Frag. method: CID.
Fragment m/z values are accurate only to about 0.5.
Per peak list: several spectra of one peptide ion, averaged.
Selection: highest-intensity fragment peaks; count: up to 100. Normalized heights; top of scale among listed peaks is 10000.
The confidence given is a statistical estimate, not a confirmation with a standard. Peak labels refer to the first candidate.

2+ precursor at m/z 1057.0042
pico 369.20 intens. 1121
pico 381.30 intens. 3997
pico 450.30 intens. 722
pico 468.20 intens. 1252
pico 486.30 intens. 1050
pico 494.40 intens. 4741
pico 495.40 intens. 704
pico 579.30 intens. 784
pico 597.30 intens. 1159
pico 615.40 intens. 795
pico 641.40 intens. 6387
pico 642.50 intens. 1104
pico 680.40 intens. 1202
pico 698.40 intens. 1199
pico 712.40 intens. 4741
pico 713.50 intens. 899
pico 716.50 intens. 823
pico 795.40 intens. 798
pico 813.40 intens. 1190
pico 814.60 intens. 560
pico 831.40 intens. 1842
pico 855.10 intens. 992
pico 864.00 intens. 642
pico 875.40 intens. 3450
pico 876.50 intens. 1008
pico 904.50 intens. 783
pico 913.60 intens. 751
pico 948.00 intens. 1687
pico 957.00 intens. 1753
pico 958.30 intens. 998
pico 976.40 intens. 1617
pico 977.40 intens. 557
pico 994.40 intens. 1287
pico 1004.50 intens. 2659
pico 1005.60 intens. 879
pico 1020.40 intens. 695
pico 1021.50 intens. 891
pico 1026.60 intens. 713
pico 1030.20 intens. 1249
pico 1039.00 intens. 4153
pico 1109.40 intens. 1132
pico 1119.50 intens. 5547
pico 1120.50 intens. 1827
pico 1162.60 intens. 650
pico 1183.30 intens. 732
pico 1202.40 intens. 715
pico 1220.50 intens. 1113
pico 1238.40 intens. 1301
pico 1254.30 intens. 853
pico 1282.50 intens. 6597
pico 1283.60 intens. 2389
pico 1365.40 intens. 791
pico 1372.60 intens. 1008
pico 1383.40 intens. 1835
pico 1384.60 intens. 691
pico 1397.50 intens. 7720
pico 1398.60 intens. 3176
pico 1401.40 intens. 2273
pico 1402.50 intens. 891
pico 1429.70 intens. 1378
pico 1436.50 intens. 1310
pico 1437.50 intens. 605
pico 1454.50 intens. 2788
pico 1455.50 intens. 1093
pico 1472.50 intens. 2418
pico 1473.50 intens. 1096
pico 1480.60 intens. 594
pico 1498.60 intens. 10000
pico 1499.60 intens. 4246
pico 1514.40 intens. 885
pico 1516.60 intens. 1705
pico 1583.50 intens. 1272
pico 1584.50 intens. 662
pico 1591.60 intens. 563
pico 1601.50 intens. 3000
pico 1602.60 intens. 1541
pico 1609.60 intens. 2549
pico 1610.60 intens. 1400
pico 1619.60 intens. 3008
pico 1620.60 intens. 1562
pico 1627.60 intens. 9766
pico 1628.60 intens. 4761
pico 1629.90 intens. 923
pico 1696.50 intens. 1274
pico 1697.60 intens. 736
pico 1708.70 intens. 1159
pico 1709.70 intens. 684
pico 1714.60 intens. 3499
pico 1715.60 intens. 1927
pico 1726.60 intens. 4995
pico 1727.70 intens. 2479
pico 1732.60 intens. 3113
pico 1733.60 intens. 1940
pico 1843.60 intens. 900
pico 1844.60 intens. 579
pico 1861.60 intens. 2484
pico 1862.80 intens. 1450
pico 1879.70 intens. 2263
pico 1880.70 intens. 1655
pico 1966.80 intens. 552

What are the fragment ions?
y3 +FSK = 381.30; y4 +L = 494.40; y5 +F = 641.40; y6 +A = 712.40; y7 +Y = 875.40; y8 +E = 1004.50; y9 +D = 1119.50; y10 +Y = 1282.50; y11 +D = 1397.50; y12 +T = 1498.60; y13 +E = 1627.60; y14 +V = 1726.60; y14++ = 864.00; y15++ +V = 913.60; y16++ +S = 957.00; b5 = 486.30; b6 +E = 615.40; b7 +T = 716.50; b8 +D = 831.40; b9 +Y = 994.40; b10 +D = 1109.40; b11 +E = 1238.40; b12 +Y = 1401.40; b13 +A = 1472.50; b14 +F = 1619.60; b15 +L = 1732.60; b16 +F = 1879.70; b17 +S = 1966.80; y12-H2O = 1480.60; y13-H2O = 1609.60; y14-H2O = 1708.70; y15-H2O++ = 904.50; b4-H2O = 369.20; b5-H2O = 468.20; b6-H2O = 597.30; b7-H2O = 698.40; b8-H2O = 813.40; b9-H2O = 976.40; b11-H2O = 1220.50; b12-H2O = 1383.40; b13-H2O = 1454.50; a14 = 1591.60; y4 isotope = 495.40; y5 isotope = 642.50; y6 isotope = 713.50; b8-H2O isotope = 814.60; y7 isotope = 876.50; b9-H2O isotope = 977.40; y8 isotope = 1005.60; y9 isotope = 1120.50; y10 isotope = 1283.60; b12-H2O isotope = 1384.60; y11 isotope = 1398.60; b12 isotope = 1402.50; b13-H2O isotope = 1455.50; b13 isotope = 1473.50; y12 isotope = 1499.60; y13-H2O isotope = 1610.60; b14 isotope = 1620.60; y13 isotope = 1628.60; y14 isotope = 1727.70; b15 isotope = 1733.60; b16 isotope = 1880.70

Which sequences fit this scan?
1) SLSVVETDYDEYAFLFSK (secure, 99%)

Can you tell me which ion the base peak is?
What appears at m/z 1498.60 is y12, namely the last 12 residues (TDYDEYAFLFSK), charge 1+.

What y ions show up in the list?
y3, y4, y5, y6, y7, y8, y9, y10, y11, y12, y13, y14, y15 and y16.